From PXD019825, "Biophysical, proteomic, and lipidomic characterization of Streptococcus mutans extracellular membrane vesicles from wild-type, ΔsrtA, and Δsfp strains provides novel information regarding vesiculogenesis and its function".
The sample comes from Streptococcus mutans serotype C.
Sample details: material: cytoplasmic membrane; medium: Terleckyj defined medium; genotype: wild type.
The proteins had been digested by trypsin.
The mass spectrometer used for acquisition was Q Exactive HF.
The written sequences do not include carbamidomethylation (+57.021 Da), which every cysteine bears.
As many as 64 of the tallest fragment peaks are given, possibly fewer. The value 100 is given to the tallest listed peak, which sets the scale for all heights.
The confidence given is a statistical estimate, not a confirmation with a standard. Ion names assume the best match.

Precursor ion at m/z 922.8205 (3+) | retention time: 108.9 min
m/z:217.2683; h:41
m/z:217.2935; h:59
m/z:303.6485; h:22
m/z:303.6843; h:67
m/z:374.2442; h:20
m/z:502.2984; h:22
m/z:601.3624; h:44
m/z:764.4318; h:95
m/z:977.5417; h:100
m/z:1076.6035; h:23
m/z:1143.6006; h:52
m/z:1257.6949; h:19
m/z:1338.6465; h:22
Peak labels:
374.2442  y3
502.2984  y4
601.3624  y5
764.4318  y6
977.5417  y8
1076.6035  y9
1338.6465  y11
1143.6006  b10
Matches:
  VKFNLENQLGITADM[Oxidation]VNVYVQNIK (0.90)
Modifications: oxidation on M15; Elemental formula: C123H200N32O38S; Calculated monoisotopic mass: 2765.4422 Da; Share of listed intensity explained: 65%; Bonds covered: 8 of 23; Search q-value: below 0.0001; Protein: Asp23/Gls24 family envelope stress response protein (IGS65_006670, A0AAX1K0X0); Position in protein: 93-116; Protein's organism: Streptococcus mutans; Measured neutral mass: 2765.440 Da